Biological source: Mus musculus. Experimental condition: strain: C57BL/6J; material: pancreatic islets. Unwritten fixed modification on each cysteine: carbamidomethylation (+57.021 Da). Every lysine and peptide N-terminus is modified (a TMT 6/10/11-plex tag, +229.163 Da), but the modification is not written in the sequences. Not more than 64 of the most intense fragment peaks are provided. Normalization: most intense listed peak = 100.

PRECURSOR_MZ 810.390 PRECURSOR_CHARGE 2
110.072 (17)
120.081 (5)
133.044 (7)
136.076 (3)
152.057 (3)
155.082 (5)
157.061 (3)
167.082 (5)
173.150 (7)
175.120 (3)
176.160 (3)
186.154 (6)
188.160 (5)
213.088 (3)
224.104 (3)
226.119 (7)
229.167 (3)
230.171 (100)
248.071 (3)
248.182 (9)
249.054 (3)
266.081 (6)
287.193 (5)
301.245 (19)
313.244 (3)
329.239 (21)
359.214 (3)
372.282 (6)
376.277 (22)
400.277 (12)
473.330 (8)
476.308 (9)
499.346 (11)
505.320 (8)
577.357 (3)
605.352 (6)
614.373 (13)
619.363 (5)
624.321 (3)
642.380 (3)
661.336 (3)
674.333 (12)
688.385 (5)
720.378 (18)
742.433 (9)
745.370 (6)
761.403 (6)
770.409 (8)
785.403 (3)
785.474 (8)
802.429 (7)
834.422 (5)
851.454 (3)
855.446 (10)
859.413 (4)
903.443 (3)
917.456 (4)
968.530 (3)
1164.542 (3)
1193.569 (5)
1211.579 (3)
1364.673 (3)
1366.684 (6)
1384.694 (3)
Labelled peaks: 376.28 [y(1) +K], 505.32 [y(2) +E], 619.36 [y(3) +N], 329.24 [b(1) +V], 476.31 [b(2) +F], 605.35 [b(3) +E], 720.38 [b(4) +D], 834.42 [b(5) +N], 688.39 [y(4)-H3PO4], 802.43 [y(5)-H3PO4], 917.46 [y(6)-H3PO4], 1193.57 [y(8)-H3PO4], 903.44 [b(6)-H3PO4], 301.25 [a(1)], 577.36 [a(3)], 761.40 [precursor-H3PO4++], 120.08 [imm(F)], 230.17 [cleaved tag]
Candidate: VFEDNS[Phospho]NEK
Probability: 99%
Mods: phosphorylation on S6
Formula: C61[13C]8H109N14[15N]2O26P
Monoisotopic mass: 1618.7646 Da
Share of listed intensity explained: 49%
Bond coverage: 8 of 8
Protein match: 17S U2 SnRNP complex component HTATSF1 (Htatsf1, Q8BGC0)
Order taken from the database: none